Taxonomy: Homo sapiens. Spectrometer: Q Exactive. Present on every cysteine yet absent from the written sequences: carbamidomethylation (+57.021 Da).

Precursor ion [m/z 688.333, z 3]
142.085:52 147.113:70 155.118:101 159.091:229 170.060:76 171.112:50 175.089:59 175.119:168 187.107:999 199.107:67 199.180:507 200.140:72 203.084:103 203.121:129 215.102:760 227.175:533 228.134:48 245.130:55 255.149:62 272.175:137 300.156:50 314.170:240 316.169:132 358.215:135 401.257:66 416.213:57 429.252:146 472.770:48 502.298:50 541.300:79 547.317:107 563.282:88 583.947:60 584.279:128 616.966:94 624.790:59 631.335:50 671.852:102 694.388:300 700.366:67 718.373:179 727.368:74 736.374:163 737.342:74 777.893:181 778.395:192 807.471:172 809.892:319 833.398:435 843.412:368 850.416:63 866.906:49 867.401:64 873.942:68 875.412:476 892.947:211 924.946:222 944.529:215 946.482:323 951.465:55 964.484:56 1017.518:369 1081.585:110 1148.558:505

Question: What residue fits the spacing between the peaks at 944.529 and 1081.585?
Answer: Taking the difference yields 137.056, in agreement with histidine (H), residue mass 137.059.

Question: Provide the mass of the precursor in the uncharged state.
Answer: Mass (neutral) 2061.977 Da, computed as (m/z − 1.00728) × 3.

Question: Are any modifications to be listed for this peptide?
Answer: Yes - oxidation on M5.

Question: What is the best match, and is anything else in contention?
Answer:
1) DVVMM(ox)ENFHHIFATLSR (fairly confident, 95%)

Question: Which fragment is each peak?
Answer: [(175.119, "y1"), (187.107, "a2"), (215.102, "b2"), (314.170, "b3"), (472.770, "y8²⁺"), (541.300, "y9²⁺"), (547.317, "y5"), (583.947, "y14³⁺"), (616.966, "y15³⁺"), (671.852, "y11²⁺"), (694.388, "y6"), (727.368, "y12-H2O²⁺"), (736.374, "y12²⁺"), (777.893, "y13-CH4SO²⁺"), (778.395, "y13-CH4SO²⁺ isotope"), (807.471, "y7"), (809.892, "y13²⁺"), (843.412, "y14-CH4SO²⁺"), (866.906, "y14-NH3²⁺"), (867.401, "y14-NH3²⁺ isotope"), (875.412, "y14²⁺"), (892.947, "y15-CH4SO²⁺"), (924.946, "y15²⁺"), (944.529, "y8"), (1081.585, "y9")]